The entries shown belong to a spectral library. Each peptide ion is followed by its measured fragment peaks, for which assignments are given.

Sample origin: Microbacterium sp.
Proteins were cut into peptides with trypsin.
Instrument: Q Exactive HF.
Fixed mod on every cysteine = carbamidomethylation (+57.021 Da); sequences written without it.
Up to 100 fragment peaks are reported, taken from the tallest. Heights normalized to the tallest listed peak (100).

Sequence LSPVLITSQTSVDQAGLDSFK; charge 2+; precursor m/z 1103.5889
* 169.133=41% <int PV-CO>
* 175.119=9%
* 197.128=50% <int PV>
* 200.102=11% <int QA>
* 201.123=3% <b2>
* 214.156=5%
* 217.129=3%
* 227.175=5% <int LI>
* 229.118=3% <int LD>
* 257.123=3% <int QAG>
* 261.122=3%
* 262.150=2%
* 280.165=13% <b3-H2O>
* 284.159=17% <int SPV>
* 294.180=4% <y2>
* 298.177=4% <b3>
* 302.481=4%
* 310.213=71% <int PVL>
* 314.206=2%
* 328.160=16%
* 328.223=3% <int LIT>
* 339.167=2%
* 369.249=17% <a4>
* 379.236=4% <b4-H2O>
* 381.212=14% <y3>
* 382.209=4%
* 395.301=12%
* 397.244=51% <b4>
* 411.260=3%
* 423.298=20% <int PVLI>
* 427.230=4%
* 465.307=4%
* 468.214=3%
* 482.334=9% <a5>
* 485.237=3%
* 492.318=10% <b5-H2O>
* 496.240=12% <y4>
* 503.246=3%
* 506.333=3%
* 510.330=50% <b5>
* 524.344=11% <int PVLIT>
* 536.382=3%
* 556.273=10%
* 593.367=8%
* 595.416=3% <a6>
* 605.403=9% <b6-H2O>
* 609.327=4% <y5>
* 611.380=3% <int PVLITS>
* 623.413=18% <b6>
* 655.340=4%
* 666.348=26% <y6>
* 706.450=3% <b7-H2O>
* 724.461=5% <b7>
* 737.379=21% <y7>
* 848.414=12% <y8-NH3>
* 865.442=20% <y8>
* 878.437=5%
* 933.419=5%
* 980.468=28% <y9>
* 993.480=3%
* 1040.585=3%
* 1079.537=13% <y10>
* 1106.562=8%
* 1166.571=30% <y11>
* 1193.583=14%
* 1267.319=3%
* 1267.624=48% <y12>
* 1294.646=16%
* 1365.671=8%
* 1378.642=11% <y13-NH3>
* 1395.671=14% <y13>
* 1464.698=4% <y14-H2O>
* 1480.715=19%
* 1482.710=49% <y14>
* 1483.664=4%
* 1551.738=31%
* 1565.738=9% <y15-H2O>
* 1583.756=100% <y15>
* 1650.817=15%
* 1678.826=3% <y16-H2O>
* 1696.837=40% <y16>
* 1697.817=4%
* 1761.854=4%
* 1779.849=12%
* 1780.818=4%
* 1809.918=17% <y17>
* 1878.882=3%
P(correct): 0.99